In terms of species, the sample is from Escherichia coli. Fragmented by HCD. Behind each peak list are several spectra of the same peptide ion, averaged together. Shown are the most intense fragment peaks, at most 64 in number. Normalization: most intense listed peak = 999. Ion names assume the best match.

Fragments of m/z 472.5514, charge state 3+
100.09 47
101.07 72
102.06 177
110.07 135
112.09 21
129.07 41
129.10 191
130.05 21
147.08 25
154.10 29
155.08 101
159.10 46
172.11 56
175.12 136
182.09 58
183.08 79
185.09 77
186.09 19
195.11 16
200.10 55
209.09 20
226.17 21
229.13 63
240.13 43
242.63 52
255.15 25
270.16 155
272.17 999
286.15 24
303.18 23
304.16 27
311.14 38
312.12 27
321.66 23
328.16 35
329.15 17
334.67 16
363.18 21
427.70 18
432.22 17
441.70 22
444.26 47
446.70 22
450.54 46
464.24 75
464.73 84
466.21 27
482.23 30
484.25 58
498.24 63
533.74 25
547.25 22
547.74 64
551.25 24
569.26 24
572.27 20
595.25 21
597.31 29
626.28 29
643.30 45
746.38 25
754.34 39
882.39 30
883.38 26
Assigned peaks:
- y1, 175.12
- y2, 272.17
- y4, 484.25
- y4^2+, 242.63
- y9^3+, 363.18
- b2, 200.10
- b3, 329.15
- b6, 643.30
- y2-NH3, 255.15
- b2-H2O, 182.09
- b2-NH3, 183.08
- b3-H2O, 311.14
- b3-NH3, 312.12
- b5-NH3, 569.26
- b6-NH3, 626.28
- b7-NH3, 754.34
- a1, 101.07
- a2, 172.11
- int GQ, 186.09
- imm. E, 102.06
- imm. R-NH3, 112.09
Rank 1: QAEKEGQE(+31.99)PDPR - 0.99
PTMs: dioxidation on E8
Chemical formula: C56H90N18O25
Protein's organism: Escherichia coli